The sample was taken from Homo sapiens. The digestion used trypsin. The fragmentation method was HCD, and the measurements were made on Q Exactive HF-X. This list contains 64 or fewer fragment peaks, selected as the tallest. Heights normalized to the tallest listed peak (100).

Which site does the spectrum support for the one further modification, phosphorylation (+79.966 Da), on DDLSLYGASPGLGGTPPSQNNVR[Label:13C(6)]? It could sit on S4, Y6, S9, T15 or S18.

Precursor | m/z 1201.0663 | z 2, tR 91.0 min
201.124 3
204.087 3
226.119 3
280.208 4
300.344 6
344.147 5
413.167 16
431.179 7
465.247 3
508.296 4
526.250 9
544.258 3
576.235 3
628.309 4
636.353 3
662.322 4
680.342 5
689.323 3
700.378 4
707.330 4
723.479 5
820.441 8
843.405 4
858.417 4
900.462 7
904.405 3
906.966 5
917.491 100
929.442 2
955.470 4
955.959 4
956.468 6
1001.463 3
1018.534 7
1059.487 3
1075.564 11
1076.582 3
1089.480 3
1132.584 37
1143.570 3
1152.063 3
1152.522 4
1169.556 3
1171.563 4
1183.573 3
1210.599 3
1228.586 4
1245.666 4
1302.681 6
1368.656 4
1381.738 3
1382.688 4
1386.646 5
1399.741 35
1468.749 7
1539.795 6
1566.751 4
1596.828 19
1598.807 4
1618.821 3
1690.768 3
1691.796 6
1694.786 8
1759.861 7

The modification must be on S9, not on Y6, to fit b6 at 707.330, y15 at 1566.751 and y17 at 1694.786. The observation of b4 at 431.179, b6 at 707.330 and y17 at 1694.786 is consistent with S9 and inconsistent with S4. The modification must be on S9, not on T15, to fit y10 at 1075.564, y11 at 1132.584 and y14 at 1399.741. The modified site is S9, giving DDLSLYGAS[Phospho]PGLGGTPPSQNNVR[Label:13C(6)].

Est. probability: 0.99
Assignments:
201.124,internal-LS
280.208,y2
344.147,b3
413.167,b4-H2O
431.179,b4
508.296,y4
526.250,b5-H2O
544.258,b5
636.353,y5
689.323,b6-H2O
700.378,y14²⁺
707.330,b6
820.441,y7
900.462,y8-NH3
904.405,b9-H3PO4
917.491,y8
929.442,y18²⁺
1001.463,b10-H3PO4
1018.534,y9
1075.564,y10
1132.584,y11
1152.063,parent-H3PO4²⁺
1171.563,b12-H3PO4
1228.586,b13-H3PO4
1245.666,y12
1302.681,y13
1381.738,y14-H2O
1386.646,b15-H3PO4
1399.741,y14
1468.749,y15-H3PO4
1539.795,y16-H3PO4
1566.751,y15
1596.828,y17-H3PO4
1694.786,y17